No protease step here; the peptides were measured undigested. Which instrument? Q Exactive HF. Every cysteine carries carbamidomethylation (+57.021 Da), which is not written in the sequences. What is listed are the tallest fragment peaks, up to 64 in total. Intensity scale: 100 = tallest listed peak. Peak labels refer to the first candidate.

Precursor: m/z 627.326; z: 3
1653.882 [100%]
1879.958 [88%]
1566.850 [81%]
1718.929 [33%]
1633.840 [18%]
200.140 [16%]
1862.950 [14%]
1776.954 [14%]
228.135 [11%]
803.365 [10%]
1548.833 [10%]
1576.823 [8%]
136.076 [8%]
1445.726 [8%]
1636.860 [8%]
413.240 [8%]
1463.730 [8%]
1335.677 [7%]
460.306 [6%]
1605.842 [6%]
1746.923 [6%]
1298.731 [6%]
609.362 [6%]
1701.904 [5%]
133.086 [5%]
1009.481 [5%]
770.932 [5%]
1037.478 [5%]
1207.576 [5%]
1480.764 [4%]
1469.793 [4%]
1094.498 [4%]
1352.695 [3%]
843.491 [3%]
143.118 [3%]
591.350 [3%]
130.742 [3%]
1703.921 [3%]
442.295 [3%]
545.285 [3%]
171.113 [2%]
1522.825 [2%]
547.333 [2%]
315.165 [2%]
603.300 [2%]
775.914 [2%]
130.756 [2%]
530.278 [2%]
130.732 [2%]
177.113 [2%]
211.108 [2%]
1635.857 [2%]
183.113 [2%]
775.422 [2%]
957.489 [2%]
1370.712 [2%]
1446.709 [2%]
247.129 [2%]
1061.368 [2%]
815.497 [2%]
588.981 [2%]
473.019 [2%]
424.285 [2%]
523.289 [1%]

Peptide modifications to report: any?
Yes, the peptide bears acetylation on the N-terminus.

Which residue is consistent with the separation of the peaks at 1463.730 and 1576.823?
Observed difference: 113.093. Matching residue: leucine or isoleucine (L/I). Residue mass: 113.084.

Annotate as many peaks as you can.
247.129	y2
545.285	y5
843.491	y8
803.365	b7
1037.478	b9
1094.498	b10
1207.576	b11
1335.677	b12
1463.730	b13
1576.823	b14
1633.840	b15
1746.923	b16
413.240	y8-18(2+)
1445.726	b13-18
1446.709	b13-17
1009.481	a9
1548.833	a14
1605.842	a15
1718.929	a16
1879.958	p

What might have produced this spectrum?
(ac)-SSTRSQNPHGLKQIGLD
Probability: 0.99

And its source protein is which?
Cullin-1 (CUL1, Q13616), residues 2 to 18.

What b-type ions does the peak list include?
b7, b9, b10, b11, b12, b13, b14, b15 and b16.

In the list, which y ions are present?
y2, y5 and y8.

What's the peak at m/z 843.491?
The peak at m/z 843.491 belongs to y8, i.e. the last 8 residues (GLKQIGLD), charge 1+.